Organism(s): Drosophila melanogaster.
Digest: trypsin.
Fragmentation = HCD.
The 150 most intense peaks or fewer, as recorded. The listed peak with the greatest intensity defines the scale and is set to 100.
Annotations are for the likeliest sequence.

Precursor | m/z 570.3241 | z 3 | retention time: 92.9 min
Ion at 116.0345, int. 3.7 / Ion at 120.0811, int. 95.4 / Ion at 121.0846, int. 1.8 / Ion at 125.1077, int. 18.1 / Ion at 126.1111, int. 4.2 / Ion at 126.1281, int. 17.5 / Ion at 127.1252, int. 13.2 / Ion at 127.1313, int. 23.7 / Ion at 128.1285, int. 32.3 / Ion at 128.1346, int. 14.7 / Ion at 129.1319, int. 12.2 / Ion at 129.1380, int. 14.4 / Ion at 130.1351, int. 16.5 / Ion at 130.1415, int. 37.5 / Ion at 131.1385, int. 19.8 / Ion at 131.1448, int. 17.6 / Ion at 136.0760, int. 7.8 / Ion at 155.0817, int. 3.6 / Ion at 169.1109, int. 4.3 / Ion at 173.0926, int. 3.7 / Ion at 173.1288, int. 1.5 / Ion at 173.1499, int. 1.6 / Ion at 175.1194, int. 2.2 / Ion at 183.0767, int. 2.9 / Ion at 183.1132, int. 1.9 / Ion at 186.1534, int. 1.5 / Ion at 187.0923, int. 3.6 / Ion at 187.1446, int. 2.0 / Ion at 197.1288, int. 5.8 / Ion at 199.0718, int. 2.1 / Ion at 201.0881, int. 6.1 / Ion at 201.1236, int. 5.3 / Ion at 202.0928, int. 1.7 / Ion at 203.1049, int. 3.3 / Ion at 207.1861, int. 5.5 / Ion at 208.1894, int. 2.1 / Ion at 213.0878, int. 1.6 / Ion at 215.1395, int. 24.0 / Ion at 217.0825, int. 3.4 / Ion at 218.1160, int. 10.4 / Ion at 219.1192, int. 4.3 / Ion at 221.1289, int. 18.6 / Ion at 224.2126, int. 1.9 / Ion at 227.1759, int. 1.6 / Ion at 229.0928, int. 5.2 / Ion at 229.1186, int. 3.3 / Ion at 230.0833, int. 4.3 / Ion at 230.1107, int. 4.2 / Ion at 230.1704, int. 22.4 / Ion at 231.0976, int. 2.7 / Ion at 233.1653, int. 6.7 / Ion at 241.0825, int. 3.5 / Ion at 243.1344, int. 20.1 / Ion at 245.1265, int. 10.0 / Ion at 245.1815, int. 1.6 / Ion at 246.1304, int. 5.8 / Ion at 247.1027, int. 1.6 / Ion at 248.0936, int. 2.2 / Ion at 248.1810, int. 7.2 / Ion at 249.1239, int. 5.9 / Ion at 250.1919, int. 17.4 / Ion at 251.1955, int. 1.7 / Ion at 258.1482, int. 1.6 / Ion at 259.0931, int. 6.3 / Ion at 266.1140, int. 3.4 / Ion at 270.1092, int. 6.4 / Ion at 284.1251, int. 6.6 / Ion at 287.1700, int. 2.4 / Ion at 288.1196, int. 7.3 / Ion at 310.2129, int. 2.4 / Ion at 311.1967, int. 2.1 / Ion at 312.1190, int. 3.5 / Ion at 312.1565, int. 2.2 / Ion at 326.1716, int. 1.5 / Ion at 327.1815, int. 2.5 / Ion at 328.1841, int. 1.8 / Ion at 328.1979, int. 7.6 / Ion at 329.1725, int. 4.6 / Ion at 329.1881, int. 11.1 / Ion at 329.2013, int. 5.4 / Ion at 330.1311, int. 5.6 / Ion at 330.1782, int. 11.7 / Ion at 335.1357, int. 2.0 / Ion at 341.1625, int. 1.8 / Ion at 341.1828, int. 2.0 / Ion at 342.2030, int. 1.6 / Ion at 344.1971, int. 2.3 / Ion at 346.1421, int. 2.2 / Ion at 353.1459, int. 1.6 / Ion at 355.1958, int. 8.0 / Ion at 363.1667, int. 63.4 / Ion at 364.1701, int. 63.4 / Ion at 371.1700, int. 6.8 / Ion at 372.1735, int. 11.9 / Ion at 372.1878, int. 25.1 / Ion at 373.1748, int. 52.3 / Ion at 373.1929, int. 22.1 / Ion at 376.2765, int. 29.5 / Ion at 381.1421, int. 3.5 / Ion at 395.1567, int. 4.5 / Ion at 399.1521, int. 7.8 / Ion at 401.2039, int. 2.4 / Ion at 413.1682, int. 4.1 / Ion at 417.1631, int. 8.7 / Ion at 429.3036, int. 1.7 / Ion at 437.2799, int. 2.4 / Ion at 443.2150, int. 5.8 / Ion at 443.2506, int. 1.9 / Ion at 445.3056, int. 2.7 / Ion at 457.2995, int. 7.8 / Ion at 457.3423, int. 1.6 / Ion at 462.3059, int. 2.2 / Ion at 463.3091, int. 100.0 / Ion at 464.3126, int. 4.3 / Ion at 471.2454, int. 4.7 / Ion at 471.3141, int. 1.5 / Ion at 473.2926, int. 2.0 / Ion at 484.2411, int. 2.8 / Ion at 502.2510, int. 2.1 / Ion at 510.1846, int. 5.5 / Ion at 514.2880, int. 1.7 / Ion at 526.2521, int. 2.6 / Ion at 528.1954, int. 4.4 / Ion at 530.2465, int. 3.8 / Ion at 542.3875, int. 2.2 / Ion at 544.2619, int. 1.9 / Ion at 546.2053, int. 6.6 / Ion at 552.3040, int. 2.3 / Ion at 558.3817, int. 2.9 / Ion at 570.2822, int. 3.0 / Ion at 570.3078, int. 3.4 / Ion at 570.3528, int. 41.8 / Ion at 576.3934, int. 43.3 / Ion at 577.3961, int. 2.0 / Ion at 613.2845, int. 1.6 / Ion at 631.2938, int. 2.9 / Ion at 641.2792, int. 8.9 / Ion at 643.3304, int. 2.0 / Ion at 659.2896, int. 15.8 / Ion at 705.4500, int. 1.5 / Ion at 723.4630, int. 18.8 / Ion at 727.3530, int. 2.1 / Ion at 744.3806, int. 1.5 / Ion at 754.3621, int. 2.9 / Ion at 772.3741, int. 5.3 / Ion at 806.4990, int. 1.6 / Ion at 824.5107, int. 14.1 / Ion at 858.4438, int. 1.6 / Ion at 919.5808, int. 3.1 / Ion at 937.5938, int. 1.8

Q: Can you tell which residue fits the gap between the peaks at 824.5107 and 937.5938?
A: That is a gap of 113.0831, so it matches leucine or isoleucine (L/I) (residue mass 113.0841).

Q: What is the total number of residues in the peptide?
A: The peptide is 13 residues long.

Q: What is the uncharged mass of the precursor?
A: 1707.950 Da, calculated as (m/z − 1.00728) × 3.

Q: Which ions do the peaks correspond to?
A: 376.2765 [y1] | 463.3091 [y2] | 576.3934 [y3] | 723.4630 [y4] | 824.5107 [y5] | 937.5938 [y6] | 243.1344 [b2] | 372.1735 [b3] | 443.2150 [b4] | 544.2619 [b5] | 659.2896 [b6] | 772.3741 [b7] | 558.3817 [y3-H2O] | 705.4500 [y4-H2O] | 806.4990 [y5-H2O] | 919.5808 [y6-H2O] | 526.2521 [b5-H2O] | 641.2792 [b6-H2O] | 754.3621 [b7-H2O] | 215.1395 [a2] | 631.2938 [a6] | 744.3806 [a7] | 155.0817 [int(AT-H2O)] | 173.0926 [int(AT)] | 173.1288 [int(LS-CO)] | 183.0767 [int(EA-H2O)] | 183.1132 [int(LS-H2O)] | 199.0718 [int(TD-H2O)] | 201.0881 [int(EA)] | 201.1236 [int(LS)] | 217.0825 [int(TD)] | 221.1289 [int(TF-CO)] | 227.1759 [int(IL)] | 229.1186 [int(DI)] | 231.0976 [int(EE-CO)] | 241.0825 [int(EE-H2O)] | 249.1239 [int(TF)] | 259.0931 [int(EE)] | 270.1092 [int(ATD-H2O)] | 288.1196 [int(ATD)] | 312.1190 [int(EEA-H2O)] | 330.1311 [int(EEA)] | 342.2030 [int(DIL)] | 401.2039 [int(ATDI)] | 417.1631 [int(EATD)] | 443.2506 [int(TDIL)] | 120.0811 [Imm-F] | 230.1704 [whole tag] | 126.1281 [reporter] | 127.1252 [reporter] | 127.1313 [reporter] | 128.1285 [reporter] | 128.1346 [reporter] | 129.1319 [reporter] | 129.1380 [reporter] | 130.1351 [reporter] | 130.1415 [reporter] | 131.1385 [reporter] | 131.1448 [reporter] | 121.0846 [Imm-F 13C] | 202.0928 [int(EA) 13C] | 464.3126 [y2 13C] | 577.3961 [y3 13C]

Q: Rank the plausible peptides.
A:
1. IEEATDILTFLSK[+229.1629]	very high

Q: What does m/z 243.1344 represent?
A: You are looking at b2 at m/z 243.1344, which corresponds to the first 2 residues (IE), charge 1+.